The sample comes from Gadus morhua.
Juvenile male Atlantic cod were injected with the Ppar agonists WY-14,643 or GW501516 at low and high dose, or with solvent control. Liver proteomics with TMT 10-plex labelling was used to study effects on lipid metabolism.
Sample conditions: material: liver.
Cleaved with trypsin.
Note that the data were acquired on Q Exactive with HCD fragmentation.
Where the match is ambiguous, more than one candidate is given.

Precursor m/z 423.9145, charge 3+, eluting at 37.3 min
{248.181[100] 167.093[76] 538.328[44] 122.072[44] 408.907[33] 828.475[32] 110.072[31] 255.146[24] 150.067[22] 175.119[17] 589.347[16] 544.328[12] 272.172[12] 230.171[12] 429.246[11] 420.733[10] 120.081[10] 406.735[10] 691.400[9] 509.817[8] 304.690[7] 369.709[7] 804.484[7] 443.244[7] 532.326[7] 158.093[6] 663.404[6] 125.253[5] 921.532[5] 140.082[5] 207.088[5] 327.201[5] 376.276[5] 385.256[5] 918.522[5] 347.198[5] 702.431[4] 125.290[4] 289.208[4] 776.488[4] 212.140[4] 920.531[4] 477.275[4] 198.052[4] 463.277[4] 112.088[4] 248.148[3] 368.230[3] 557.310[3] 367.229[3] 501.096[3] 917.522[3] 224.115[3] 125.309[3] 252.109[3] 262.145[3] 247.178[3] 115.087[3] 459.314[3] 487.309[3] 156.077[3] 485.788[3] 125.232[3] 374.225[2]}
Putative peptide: (+229.16)-H(+57.02)GSLGFLPR 60%
Precursor neutral mass: 1268.722 Da
Fragment matches:
  175.12 y_1
  272.17 y_2
  385.26 y_3
  532.33 y_4
  589.35 y_5
  702.43 y_6
  369.71 b_5²⁺
  443.24 b_6²⁺
  158.09 y_1-NH3
  255.15 y_2-NH3
  368.23 y_3-NH3
  828.48 y_8-H2O
  110.07 immonium H
  112.09 immonium R-NH3
  120.08 immonium F
  230.17 tag ion